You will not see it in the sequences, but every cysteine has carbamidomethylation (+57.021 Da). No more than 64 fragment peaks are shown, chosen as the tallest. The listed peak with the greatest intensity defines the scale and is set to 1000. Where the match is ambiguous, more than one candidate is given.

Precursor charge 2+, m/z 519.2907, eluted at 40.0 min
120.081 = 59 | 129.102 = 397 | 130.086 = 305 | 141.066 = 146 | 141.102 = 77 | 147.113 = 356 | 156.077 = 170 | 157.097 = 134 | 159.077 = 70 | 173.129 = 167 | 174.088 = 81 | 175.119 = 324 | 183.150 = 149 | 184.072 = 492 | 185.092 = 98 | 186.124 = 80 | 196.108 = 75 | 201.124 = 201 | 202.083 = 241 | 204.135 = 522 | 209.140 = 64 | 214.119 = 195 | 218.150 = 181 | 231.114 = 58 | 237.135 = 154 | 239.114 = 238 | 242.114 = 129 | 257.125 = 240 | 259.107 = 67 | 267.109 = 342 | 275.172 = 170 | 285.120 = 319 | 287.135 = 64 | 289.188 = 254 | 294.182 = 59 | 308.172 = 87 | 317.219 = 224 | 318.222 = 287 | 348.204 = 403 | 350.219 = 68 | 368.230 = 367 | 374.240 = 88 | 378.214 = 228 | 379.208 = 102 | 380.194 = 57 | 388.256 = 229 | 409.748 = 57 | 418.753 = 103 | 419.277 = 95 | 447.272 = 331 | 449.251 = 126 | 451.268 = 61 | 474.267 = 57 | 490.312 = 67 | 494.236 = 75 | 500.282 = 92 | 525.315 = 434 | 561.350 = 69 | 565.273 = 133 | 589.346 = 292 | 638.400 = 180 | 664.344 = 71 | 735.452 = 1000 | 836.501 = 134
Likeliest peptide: [+43.0058]-GTTPLHVAAK (near certain)
Mods: carbamylation on the N-terminus
Error: +0.3 ppm
Intensity explained: 57%
Bonds covered: 8 of 9
Measured neutral mass: 1036.567 Da
What each peak is: y7 (735.452) | b2-H2O (184.072) | y5 (525.315) | PLH internal (348.204) | y1-H2O (129.102) | y7++ (368.230) | y1 (147.113) | PLHV internal (447.272) | b3-H2O (285.120) | y1-NH3 (130.086) | PLHVAA internal (589.346) | y3 (289.188) | b2 (202.083) | y4 (388.256) | y2-NH3 (201.124) | y2 (218.150) | y6 (638.400) | HV internal (237.135) | y8 (836.501) | TPLH internal (449.251) | y8++ (418.753) | HVAA internal (379.208) | HVA internal (308.172) | a2 (174.088) | LHV internal (350.219) | HV-CO internal (209.140) | y8-H2O++ (409.748)

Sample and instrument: The sample is from Homo sapiens. Conditions of this sample: clinical group: histologically normal; time: fetal; material: brain; extract: basic reversed-phase peptide fractionation; method: basic reversed-phase fractionation, LTQ Orbitrap Elite; fraction: 14. The proteins underwent trypsin digestion. Precursors were fragmented using HCD.